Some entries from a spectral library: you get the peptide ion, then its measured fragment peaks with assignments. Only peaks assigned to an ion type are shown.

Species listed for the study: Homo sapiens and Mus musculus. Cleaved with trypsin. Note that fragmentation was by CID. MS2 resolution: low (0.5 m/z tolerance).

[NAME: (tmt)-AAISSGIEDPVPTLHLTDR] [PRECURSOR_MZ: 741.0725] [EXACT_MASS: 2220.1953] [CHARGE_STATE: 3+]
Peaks
476.7 = 85% (y_8 2+),
485.4 = 9% (b_3),
504.4 = 6% (y_4),
528.4 = 6% (b_9-H2O 2+),
565.9 = 10% (y_10-H2O 2+),
572.4 = 12% (b_4),
574.9 = 46% (y_10 2+),
585.7 = 11% (b_10 2+),
632.3 = 13% (y_11 2+),
635.6 = 9% (b_11 2+),
641.4 = 19% (y_5 or b_5-H2O),
659.4 = 5% (b_5),
716.4 = 23% (b_6),
717.5 = 9% (b_6 isotope),
829.5 = 16% (b_7),
952.5 = 100% (y_8),
953.4 = 55% (y_8 isotope),
958.5 = 18% (b_8),
959.3 = 8% (b_8 isotope),
1024.3 = 18% (b_18 2+),
1033.6 = 5% (y_9-H2O),
1051.5 = 10% (y_9),
1055.6 = 15% (b_9-H2O),
1056.7 = 6% (b_9-H2O isotope),
1073.6 = 74% (b_9),
1074.7 = 23% (b_9 isotope),
1263.5 = 5% (y_11),
1269.8 = 19% (b_11),
1270.7 = 15% (b_11 isotope)
END
Estimated probability: 99%

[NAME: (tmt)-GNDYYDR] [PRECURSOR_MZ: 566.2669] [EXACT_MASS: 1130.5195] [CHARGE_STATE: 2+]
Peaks
175.1 = 16% (y_1),
401.2 = 5% (b_2),
516.2 = 100% (b_3),
517.1 = 8% (b_3 isotope),
557.5 = 42% (parent-H2O 2+),
616.3 = 82% (y_4),
617.3 = 8% (y_4 isotope),
679.4 = 14% (b_4),
680.3 = 1% (b_4 isotope),
814.4 = 5% (a_5),
842.4 = 15% (b_5),
843.2 = 2% (b_5 isotope),
957.3 = 64% (b_6),
958.4 = 6% (b_6 isotope)
END
Estimated probability: 99%

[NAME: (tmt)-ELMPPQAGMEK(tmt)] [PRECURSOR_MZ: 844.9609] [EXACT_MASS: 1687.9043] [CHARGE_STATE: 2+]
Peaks
331.3 = 5% (a_1),
359.1 = 12% (b_1),
376.3 = 4% (y_1),
444.3 = 5% (a_2),
472.3 = 34% (b_2),
473.1 = 1% (b_2 isotope),
505.3 = 3% (y_2),
543.8 = 17% (y_8 2+),
575.3 = 10% (a_3),
603.3 = 57% (b_3),
604.3 = 3% (b_3 isotope),
636.3 = 2% (y_3),
693.3 = 6% (y_4),
700.3 = 3% (b_4),
764.3 = 6% (y_5),
875.4 = 3% (y_6-NH3),
892.4 = 3% (y_6),
925.5 = 2% (b_6),
989.6 = 9% (y_7),
996.4 = 4% (b_7),
1068.5 = 2% (y_8-H2O),
1086.8 = 100% (y_8),
1217.6 = 11% (y_9),
1313.5 = 3% (b_10),
1314.3 = 2% (b_10 isotope),
1330.8 = 6% (y_10),
1331.8 = 2% (y_10 isotope)
END
Estimated probability: 99%

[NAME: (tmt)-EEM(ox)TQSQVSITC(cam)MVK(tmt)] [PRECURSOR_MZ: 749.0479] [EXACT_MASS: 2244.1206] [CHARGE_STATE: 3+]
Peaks
376.3 = 73% (y_1),
377.3 = 4% (y_1 isotope),
383.8 = 5% (y_4 2+),
434.2 = 7% (y_5 2+),
475.3 = 50% (y_2),
476.5 = 4% (y_2 isotope),
540.7 = 9% (b_7 2+),
584.0 = 4% (y_8 2+),
589.9 = 49% (b_8 2+),
606.4 = 27% (y_3),
607.4 = 5% (y_3 isotope),
624.4 = 34% (b_9-H2O 2+),
681.0 = 83% (b_10-H2O 2+),
731.3 = 16% (b_11-H2O 2+),
740.4 = 20% (b_11 2+),
766.4 = 43% (y_4),
767.3 = 4% (y_4 isotope),
811.4 = 41% (b_12-H2O 2+),
820.4 = 16% (b_12 2+),
864.4 = 15% (b_5),
867.4 = 39% (y_5),
885.9 = 41% (b_13 2+),
926.5 = 7% (b_14-H2O 2+),
935.5 = 100% (b_14 2+),
951.4 = 5% (b_6),
1067.6 = 12% (y_7),
1079.6 = 7% (b_7),
1178.5 = 11% (b_8),
1360.7 = 4% (b_10-H2O),
1378.7 = 17% (b_10)
END
Estimated probability: 99%

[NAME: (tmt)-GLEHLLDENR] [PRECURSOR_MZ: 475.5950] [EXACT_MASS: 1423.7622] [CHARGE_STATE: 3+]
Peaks
289.1 = 16% (y_2),
333.7 = 100% (b_4 2+),
390.4 = 64% (b_5 2+),
418.4 = 15% (y_3),
446.9 = 19% (b_6 2+),
469.7 = 9% (parent-H2O 3+),
504.2 = 17% (b_7 2+ or y_8-H2O 2+),
529.4 = 39% (b_3),
533.3 = 41% (y_4),
534.3 = 3% (y_4 isotope),
568.9 = 25% (b_8 2+),
646.3 = 74% (y_5),
647.4 = 6% (y_5 isotope),
666.3 = 25% (b_4),
667.3 = 7% (b_4 isotope),
759.4 = 25% (y_6),
760.4 = 4% (y_6 isotope)
END
Estimated probability: 99%

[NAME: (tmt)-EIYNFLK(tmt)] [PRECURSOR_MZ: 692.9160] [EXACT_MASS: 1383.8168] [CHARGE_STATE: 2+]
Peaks
331.3 = 15% (a_1),
359.3 = 94% (b_1),
376.2 = 52% (y_1),
444.2 = 14% (a_2),
472.4 = 64% (b_2),
489.3 = 52% (y_2),
635.4 = 28% (b_3),
636.2 = 33% (y_3),
684.1 = 35% (parent-H2O 2+),
749.3 = 40% (b_4),
750.3 = 48% (y_4),
868.4 = 15% (a_5),
896.4 = 52% (b_5),
897.3 = 6% (b_5 isotope),
913.5 = 100% (y_5),
1009.5 = 64% (b_6),
1026.5 = 51% (y_6),
1027.5 = 16% (y_6 isotope)
END
Estimated probability: 99%